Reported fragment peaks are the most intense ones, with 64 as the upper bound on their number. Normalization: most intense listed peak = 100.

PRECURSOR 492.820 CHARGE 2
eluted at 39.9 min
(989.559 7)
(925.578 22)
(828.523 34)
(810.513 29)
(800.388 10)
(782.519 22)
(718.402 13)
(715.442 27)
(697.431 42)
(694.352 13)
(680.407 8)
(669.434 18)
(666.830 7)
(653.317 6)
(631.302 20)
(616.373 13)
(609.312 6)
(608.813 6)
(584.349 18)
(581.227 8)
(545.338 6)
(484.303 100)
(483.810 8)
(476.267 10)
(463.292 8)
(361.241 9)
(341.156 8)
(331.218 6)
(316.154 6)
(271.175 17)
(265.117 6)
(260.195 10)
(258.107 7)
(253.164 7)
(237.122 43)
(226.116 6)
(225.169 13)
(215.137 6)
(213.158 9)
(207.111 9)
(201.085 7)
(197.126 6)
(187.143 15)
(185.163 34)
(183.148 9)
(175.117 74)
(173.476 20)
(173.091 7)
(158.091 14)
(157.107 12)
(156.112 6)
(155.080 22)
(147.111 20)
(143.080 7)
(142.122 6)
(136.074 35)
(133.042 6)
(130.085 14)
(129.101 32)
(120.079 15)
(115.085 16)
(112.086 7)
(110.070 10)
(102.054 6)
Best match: RLVASGLLR
Reliability: 99%
Modifications: none
Elemental formula: C43H81N15O11
Backbone bonds with an ion: 7 of 8
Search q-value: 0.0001
Observed mass: 983.625 Da
Order not shown by the fragments: S5-G6
Assignments:
112.09: immonium R-17
157.11: y1-18
158.09: y1-17
175.12: y1
253.16: b2-17
271.18: y2-17
483.81: prec-18^2
484.30: prec-17^2
545.34: y5
584.35: b6
616.37: y6
669.43: a7
680.41: b7-17
697.43: b7
715.44: y7
782.52: a8
810.51: b8
828.52: y8

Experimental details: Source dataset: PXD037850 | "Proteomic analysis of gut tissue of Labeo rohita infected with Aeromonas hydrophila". Material from Labeo rohita was analysed. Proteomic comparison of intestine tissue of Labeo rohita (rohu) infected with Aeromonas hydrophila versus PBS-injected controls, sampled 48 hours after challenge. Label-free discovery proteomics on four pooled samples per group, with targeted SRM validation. Experimental condition: material: intestine tissue; treatment: vehicle (PBS injection); time: 48 hours post infection. Digestion enzyme: trypsin. Acquisition: HCD on Orbitrap Fusion.